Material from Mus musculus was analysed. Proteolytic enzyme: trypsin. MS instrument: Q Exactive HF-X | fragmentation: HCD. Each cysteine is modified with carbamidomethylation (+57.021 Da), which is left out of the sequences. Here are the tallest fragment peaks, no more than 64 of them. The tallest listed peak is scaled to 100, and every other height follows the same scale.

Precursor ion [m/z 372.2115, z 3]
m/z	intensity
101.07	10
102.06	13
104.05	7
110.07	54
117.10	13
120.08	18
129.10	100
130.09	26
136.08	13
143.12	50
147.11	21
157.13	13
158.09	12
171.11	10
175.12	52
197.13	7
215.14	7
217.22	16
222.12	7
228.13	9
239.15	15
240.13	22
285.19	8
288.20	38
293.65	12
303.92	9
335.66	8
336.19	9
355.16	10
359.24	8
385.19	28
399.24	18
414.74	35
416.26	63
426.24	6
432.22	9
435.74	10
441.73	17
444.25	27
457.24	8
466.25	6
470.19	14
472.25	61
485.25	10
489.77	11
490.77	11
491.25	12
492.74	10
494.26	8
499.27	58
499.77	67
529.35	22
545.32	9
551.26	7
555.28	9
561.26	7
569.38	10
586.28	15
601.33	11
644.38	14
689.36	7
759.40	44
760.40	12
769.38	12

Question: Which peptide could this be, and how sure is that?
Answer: VQKDDIQIR
Confidence in the match: confident
Other candidates: none

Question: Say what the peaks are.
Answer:
ion	m/z
y1	175.12
y2	288.20
y3	416.26
y4	529.35
y5	644.38
y6	759.40
y7(2+)	444.25
b2	228.13
b5	586.28
b5(2+)	293.65
y1-NH3	158.09
y3-NH3	399.24
y7-NH3(2+)	435.74
y8-H2O(2+)	499.27
y8-NH3(2+)	499.77
immonium Q	101.07

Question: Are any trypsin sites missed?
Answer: Yes; the enzyme missed 1, after K3.